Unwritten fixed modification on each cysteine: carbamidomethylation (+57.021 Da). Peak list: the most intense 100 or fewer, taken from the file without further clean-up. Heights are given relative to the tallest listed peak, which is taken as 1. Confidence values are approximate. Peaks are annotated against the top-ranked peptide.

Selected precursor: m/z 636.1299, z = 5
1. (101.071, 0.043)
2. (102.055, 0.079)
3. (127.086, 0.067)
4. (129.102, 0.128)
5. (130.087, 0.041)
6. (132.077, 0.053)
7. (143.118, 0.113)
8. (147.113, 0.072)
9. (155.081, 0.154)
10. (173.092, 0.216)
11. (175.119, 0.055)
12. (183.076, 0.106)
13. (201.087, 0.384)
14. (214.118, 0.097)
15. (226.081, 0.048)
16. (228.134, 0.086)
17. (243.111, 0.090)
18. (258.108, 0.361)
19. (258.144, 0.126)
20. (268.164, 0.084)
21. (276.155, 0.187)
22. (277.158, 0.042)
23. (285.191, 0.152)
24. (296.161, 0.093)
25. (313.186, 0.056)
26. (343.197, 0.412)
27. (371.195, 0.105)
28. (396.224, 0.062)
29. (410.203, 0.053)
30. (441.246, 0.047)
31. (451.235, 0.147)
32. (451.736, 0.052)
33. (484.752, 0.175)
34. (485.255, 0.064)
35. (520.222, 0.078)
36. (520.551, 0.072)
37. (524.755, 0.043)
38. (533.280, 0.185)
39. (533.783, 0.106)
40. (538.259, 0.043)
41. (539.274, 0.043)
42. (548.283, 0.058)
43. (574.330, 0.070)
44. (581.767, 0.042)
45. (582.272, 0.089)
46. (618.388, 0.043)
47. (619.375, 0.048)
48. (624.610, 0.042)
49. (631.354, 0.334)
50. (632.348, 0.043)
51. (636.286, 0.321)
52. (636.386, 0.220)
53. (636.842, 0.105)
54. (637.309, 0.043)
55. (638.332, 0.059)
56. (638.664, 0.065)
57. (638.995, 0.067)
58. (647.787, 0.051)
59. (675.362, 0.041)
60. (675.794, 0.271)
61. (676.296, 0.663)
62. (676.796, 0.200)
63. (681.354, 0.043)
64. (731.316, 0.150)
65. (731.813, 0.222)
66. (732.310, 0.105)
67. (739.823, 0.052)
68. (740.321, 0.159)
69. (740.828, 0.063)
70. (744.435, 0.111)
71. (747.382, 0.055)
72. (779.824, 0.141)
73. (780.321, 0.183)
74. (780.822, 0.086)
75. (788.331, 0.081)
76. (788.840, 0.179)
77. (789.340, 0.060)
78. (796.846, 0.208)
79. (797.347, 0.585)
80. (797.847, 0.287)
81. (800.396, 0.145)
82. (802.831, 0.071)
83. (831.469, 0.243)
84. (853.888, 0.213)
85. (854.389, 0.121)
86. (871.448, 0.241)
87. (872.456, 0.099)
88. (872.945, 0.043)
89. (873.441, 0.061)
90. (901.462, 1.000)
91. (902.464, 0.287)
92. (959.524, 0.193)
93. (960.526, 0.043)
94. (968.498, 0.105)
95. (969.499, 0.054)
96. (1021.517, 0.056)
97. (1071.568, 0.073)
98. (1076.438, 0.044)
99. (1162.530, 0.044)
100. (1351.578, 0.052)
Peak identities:
y1 +R: 175.12
y8: 871.45
y9 +P: 968.50
y9^2: 484.75
y10^2 +P: 533.28
b2 +GP: 155.08
b15^2: 747.38
b18^2 +PPG: 872.95
b20^3 +PA: 638.33
a2: 127.09
a3: 214.12
y9^2 isotope: 485.26
y10^2 isotope: 533.78
b20^3 isotope: 638.66
b20^3 2nd isotope: 639.00
y8 isotope: 872.46
b18^2 isotope: 873.44
y9 isotope: 969.50
Matches:
  GPSSSATLPRPPHHAPPGPAAGAPPPGCATLPR (prob. 90%)
Modifications: only the fixed ones | Calculated monoisotopic mass: 3175.6098 Da | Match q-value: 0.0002 | Species: Mus musculus | Order not shown by the fragments: G1-P2, S3-A15, P16-G18, P19-A20, A21-A23, P26-P32

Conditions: The origin of the sample is Mus musculus. Recorded for this sample: genotype: wild type; material: forebrain; extract: integral membrane fraction (carbonate-extracted); time: adult. The enzyme used for digestion was trypsin.